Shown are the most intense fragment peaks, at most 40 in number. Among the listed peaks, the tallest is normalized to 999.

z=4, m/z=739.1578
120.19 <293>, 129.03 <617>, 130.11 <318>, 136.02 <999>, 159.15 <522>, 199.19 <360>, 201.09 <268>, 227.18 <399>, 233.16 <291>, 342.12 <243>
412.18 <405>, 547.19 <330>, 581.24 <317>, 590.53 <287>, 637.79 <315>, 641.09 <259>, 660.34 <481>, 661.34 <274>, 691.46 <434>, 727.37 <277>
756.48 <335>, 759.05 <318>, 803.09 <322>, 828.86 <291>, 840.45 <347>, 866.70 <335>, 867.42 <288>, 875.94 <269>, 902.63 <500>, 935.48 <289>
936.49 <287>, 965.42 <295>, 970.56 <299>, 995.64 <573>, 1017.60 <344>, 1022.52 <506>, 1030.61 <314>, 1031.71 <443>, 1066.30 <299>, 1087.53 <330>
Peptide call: GHAAPILYAAWAEAGFIKQSDLLNLRK
Assignment confidence: 0.90
Other candidates: none
Elemental formula: C137H213N37O36 | Monoisotopic mass: 2952.5974 Da | Precursor error: +1.6 ppm | Bond coverage: 7 of 26 | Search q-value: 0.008 | Source protein: transketolase (tktl2.L, Q9I8J7) | Residues: 76-102 | Protein's organism: Xenopus laevis | Observed mass: 2952.602 Da | Order not shown by the fragments: G1-I6, W11-A12, E13-D21, L22-K27
Peaks accounted for: 136.02 (imm. Y) | 129.03 (y1-H2O) | 159.15 (imm. W) | 660.34 (b7) | 412.18 (b8++) | 756.48 (y6) | 866.70 (y15++) | 547.19 (b6) | 1030.61 (y18++) | 1066.30 (y19++) | 965.42 (b10) | 120.19 (imm. F) | 661.34 (b7 isotope)

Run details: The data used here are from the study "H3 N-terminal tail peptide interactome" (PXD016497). Sample: Xenopus laevis. Protease used: trypsin. The spectra come from Orbitrap Fusion, and fragmentation was by HCD. MS2 resolution: low (0.5 m/z tolerance).